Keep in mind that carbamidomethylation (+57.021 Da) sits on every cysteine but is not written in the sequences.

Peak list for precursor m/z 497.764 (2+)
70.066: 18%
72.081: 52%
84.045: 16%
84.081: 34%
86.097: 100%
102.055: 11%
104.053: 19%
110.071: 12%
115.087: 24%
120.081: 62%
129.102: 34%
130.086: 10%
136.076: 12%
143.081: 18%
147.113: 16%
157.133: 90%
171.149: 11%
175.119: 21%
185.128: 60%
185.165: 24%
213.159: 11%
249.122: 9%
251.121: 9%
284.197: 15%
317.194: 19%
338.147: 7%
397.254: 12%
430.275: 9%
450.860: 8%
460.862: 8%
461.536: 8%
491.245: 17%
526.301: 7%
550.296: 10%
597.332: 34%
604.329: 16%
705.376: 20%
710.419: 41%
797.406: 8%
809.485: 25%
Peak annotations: 147.113 [y1 +K], 491.245 [y4 +SQE], 604.329 [y5 +L], 705.376 [y6 +T], 143.081 [b2 +AA], 129.102 [y1-18], 130.086 [y1-17], 115.087 [a2], 84.045 [imm E-18], 84.081 [imm K-17], 86.097 [imm L/I], 102.055 [imm E], 120.081 [imm F]
Peptide candidates:
1) AAFTLSQEK	0.99
Mods: none | Elemental formula: C44H71N11O15 | Calculated monoisotopic mass: 993.5131 Da | Matched intensity: 40% | Bond coverage: 5 of 8 | Order not fixed by the main ion series: S6-E8
Probable second peptide in the scan: AIVLAEHLK, charge 2, m/z 497.31; its peaks: 185.128 [b2], 284.197 [b3], 397.254 [y3], 597.332 [y5], 710.419 [y6], 809.485 [y7]

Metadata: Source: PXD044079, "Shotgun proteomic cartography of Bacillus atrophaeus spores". This sample is of Bacillus atrophaeus ATCC 9372 origin. Sample conditions: strain: ATCC 9372; material: spores; extract: SDS-PAGE single band, trypsin digest. The sample was digested using trypsin. Instrument for these spectra: Q Exactive HF.